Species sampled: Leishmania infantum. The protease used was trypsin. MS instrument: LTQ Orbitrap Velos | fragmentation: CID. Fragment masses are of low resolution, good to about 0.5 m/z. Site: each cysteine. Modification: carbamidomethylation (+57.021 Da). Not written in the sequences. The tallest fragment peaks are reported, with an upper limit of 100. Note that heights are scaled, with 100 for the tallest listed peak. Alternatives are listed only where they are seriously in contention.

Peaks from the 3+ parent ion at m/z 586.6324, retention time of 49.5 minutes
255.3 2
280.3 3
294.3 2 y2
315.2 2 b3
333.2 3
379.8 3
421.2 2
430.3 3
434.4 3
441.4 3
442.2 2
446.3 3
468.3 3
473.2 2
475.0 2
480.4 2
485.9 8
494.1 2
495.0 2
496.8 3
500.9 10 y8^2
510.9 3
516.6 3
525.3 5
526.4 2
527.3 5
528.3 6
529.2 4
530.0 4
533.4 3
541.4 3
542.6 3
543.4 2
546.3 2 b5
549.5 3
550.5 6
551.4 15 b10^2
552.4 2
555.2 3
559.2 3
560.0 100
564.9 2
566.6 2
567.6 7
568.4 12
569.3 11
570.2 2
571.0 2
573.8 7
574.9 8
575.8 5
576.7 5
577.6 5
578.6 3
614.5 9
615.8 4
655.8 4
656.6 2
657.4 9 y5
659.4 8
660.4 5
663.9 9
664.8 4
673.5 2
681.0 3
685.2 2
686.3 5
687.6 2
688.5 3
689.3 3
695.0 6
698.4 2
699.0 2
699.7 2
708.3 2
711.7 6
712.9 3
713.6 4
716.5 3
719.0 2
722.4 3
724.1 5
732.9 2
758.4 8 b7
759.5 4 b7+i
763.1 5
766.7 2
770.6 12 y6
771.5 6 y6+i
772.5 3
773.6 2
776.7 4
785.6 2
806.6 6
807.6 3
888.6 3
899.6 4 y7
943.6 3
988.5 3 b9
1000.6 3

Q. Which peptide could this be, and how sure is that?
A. SQVCALVTELESFFK (almost certain)

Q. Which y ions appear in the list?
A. y2, y5, y6, y7 and y8.

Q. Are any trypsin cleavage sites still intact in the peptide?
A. No site was missed.

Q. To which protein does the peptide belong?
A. Amidinotransferase_-_putative (LINF_340041600, A0A6L0XP93), residues 39 to 53.

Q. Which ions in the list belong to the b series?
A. b3, b5, b7, b9 and b10.